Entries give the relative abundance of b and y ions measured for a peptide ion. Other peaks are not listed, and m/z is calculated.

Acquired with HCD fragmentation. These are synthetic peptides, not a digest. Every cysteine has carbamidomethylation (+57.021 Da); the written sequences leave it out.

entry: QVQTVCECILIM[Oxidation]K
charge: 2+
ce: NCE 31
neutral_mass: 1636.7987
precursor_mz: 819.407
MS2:
147.113/19 y1
228.134/43 b2
294.148/72 y2
356.193/22 b3
407.232/39 y3
457.241/6 b4
520.316/39 y4
541.756/4 y8++
633.400/10 y5
705.843/4 y11++
793.431/15 y6
922.474/14 y7
1082.504/100 y8
1181.573/34 y9
1282.620/39 y10
1410.679/21 y11
END

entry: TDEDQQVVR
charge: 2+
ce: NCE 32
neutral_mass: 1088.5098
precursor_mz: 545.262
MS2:
175.119/46 y1
217.082/77 b2
274.187/39 y2
346.124/11 b3
373.256/35 y3
461.151/8 b4
501.314/51 y4
589.210/2 b5
629.373/64 y5
717.269/3 b6
744.400/100 y6
816.337/2 b7
873.442/95 y7
988.469/38 y8
END

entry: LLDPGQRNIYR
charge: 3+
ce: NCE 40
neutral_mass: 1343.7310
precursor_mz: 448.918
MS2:
175.119/51 y1
227.175/5 b2
338.182/8 y2
451.266/3 y3
453.749/6 y7++
502.275/100 y8++
565.309/4 y4
END

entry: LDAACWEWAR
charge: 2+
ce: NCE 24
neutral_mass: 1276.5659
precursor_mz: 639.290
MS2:
175.119/10 y1
229.118/53 b2
246.156/14 y2
300.155/51 b3
371.193/18 b4
432.235/24 y3
454.198/22 y6++
489.716/6 y7++
525.235/19 y8++
531.223/8 b5
561.278/27 y4
582.748/4 y9++
717.302/4 b6
747.357/67 y5
846.345/4 b7
907.388/100 y6
978.425/52 y7
1032.424/3 b8
1049.462/49 y8
1103.462/3 b9
1164.489/25 y9
END

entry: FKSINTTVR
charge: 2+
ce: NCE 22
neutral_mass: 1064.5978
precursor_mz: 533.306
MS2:
175.119/3 y1
274.187/1 y2
276.171/50 b2
363.203/6 b3
375.235/2 y3
459.772/20 y8++
476.283/7 y4
476.287/7 b4
590.326/14 y5
590.330/14 b5
703.410/9 y6
790.442/100 y7
891.493/1 b8
918.537/1 y8
END

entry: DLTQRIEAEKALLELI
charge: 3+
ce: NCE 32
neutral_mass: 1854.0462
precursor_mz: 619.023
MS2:
132.102/100 y1
229.118/25 b2
245.186/48 y2
307.666/5 b5++
614.326/11 b5
628.336/28 b11++
684.878/26 b12++
727.410/31 b6
741.420/9 b13++
805.941/27 b14++
813.975/17 y14++
856.452/30 b7
862.483/11 b15++
927.489/32 b8
1056.532/42 b9
END

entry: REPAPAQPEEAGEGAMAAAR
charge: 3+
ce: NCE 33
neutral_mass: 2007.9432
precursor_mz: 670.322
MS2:
175.119/10 y1
246.156/3 y2
276.150/7 b5++
286.151/2 b2
311.669/6 b6++
317.193/3 y3
375.698/3 b7++
388.230/7 y4
454.241/45 b4
488.746/3 b9++
519.271/14 y5
553.267/7 b10++
590.308/11 y6
622.331/31 b6
630.288/16 y13++
647.329/41 y7
750.389/100 b7
776.372/15 y8
833.393/48 y9
904.431/26 y10
976.485/8 b9
1033.473/19 y11
1105.527/6 b10
1162.516/6 y12
1259.568/25 y13
END

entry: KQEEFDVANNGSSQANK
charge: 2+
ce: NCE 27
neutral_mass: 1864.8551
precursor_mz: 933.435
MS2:
147.113/5 y1
257.161/17 b2
261.156/33 y2
332.193/30 y3
386.203/20 b3
460.251/15 y4
515.246/20 b4
547.283/18 y5
634.315/13 y6
662.314/29 b5
691.337/32 y7
777.341/54 b6
803.361/7 b15++
805.380/33 y8
860.382/17 b16++
869.387/30 y16++
876.410/48 b7
919.423/49 y9
947.447/29 b8
990.460/100 y10
1061.490/17 b9
1089.528/54 y11
1175.533/14 b10
1204.555/36 y12
1232.554/5 b11
1319.586/6 b12
1351.624/40 y13
1406.618/5 b13
1480.666/20 y14
1534.677/7 b14
1605.714/17 b15
1609.709/39 y15
END

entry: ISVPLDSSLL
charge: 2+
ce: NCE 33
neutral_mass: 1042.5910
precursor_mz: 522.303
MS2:
132.102/100 y1
201.123/26 b2
245.186/32 y2
397.245/8 b4
625.356/10 b6
744.414/15 y7
END

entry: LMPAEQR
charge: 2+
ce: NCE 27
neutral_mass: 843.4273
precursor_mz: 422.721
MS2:
175.119/4 y1
245.132/8 b2
300.659/100 y5++
303.178/6 y2
366.179/2 y6++
432.220/7 y3
503.257/13 y4
600.310/85 y5
END